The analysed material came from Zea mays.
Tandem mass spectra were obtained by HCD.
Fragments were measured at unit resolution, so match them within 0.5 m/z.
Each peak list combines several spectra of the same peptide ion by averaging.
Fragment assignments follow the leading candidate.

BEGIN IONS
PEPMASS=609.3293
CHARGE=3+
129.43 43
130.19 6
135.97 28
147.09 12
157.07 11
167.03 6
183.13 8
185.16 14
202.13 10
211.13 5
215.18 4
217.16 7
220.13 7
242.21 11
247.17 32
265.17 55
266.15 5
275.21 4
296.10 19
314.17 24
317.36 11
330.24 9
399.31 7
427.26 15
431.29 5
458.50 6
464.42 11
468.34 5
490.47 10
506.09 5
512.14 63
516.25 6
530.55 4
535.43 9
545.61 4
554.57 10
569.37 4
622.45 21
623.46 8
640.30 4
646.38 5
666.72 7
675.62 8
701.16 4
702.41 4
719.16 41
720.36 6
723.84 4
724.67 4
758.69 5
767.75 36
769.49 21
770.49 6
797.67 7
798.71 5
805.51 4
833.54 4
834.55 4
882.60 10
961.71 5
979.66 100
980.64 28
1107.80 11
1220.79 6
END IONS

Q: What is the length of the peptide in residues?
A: Peptide length = 16 residues.

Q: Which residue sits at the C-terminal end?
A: Lysine, i.e. K.

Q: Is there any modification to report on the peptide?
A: No, there is none to report.

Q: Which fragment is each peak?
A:
y1: 147.09
y3: 317.36
y4: 464.42
y5: 535.43
y6: 622.45
y7: 769.49
y8: 882.60
y9: 979.66
y9^2+: 490.47
y10: 1107.80
y10^2+: 554.57
y11: 1220.79
y12^2+: 675.62
y13^2+: 719.16
y14^2+: 767.75
y14^3+: 512.14
b11^2+: 646.38
y2-H2O: 242.21
y9-H2O: 961.71
b2-H2O: 275.21
a2: 265.17
immonium Y: 135.97
y6 isotope: 623.46
y7 isotope: 770.49
y9 isotope: 980.64

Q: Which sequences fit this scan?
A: {"EYPSELKPLFSAFGLK": "99%"}

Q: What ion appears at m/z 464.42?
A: Peak at m/z 464.42, assigned y4: the last 4 residues (FGLK), charge 1+.

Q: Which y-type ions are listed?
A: y1, y3, y4, y5, y6, y7, y8, y9, y10, y11, y12, y13 and y14.

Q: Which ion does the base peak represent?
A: What appears at m/z 979.66 is y9, namely the last 9 residues (PLFSAFGLK), charge 1+.

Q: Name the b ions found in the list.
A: b11.